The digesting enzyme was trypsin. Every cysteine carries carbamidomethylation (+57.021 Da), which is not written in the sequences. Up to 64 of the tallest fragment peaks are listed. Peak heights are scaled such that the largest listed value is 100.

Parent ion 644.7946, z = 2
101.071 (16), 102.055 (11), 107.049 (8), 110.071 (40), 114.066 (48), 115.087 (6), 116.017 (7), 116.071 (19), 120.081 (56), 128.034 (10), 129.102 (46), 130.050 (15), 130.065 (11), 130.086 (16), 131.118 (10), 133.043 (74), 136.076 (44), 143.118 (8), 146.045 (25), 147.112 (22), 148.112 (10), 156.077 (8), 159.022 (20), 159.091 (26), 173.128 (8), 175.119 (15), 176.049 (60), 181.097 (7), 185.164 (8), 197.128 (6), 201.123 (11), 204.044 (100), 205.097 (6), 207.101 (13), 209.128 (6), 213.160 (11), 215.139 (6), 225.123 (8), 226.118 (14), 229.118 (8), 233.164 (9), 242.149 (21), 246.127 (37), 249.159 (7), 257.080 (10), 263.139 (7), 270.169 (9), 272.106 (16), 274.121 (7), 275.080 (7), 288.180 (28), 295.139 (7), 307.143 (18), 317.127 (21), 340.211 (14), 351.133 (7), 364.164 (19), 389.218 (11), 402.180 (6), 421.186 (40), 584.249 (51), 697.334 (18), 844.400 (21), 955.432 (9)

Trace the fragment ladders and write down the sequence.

The precursor is at m/z 644.7946, its charge is 2+, and its neutral mass is 1287.575 Da.

y ladder, starting at 19.018 for water plus a proton, read from the C-terminus:
y1 147.112: +128.094 = K
y2 307.143: +160.031 = C(+57.02)
y3 364.164: +57.021 = G
y4 421.186: +57.022 = G
y5 584.249: +163.063 = Y
y6 697.334: +113.085 = L/I
y7 844.400: +147.066 = F
Going from the last y ion to the whole peptide (MH+): 444.18 = a gap of unknown composition

b ions in order from the N-terminus, measured from a proton (1.007):
b1 204.044: +203.037 = C(+57.02) with the terminal +43.01
b2 317.127: +113.083 = L/I

Between the cleavages of b 317.127 and y 844.400, by the precursor mass: 128.06 = Q

Record: peptide [Carbamyl]-CIQFIYGGCK, matched; mass 1287.574 Da, calculated. The steps do not tell L from I, so the letters chosen there are not shown by the ladders.

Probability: 90%
What each peak is:
* 101.071 = Q immonium
* 120.081 = F immonium
* 129.102 = y1-18
* 130.086 = y1-17
* 133.043 = C(cam) immonium
* 136.076 = Y immonium
* 147.112 = y1
* 176.049 = a1
* 204.044 = b1
* 275.080 = int(GGC)
* 307.143 = y2
* 317.127 = b2
* 364.164 = y3
* 389.218 = int(IQF)
* 421.186 = y4
* 584.249 = y5
* 697.334 = y6
* 844.400 = y7
* 955.432 = y8-17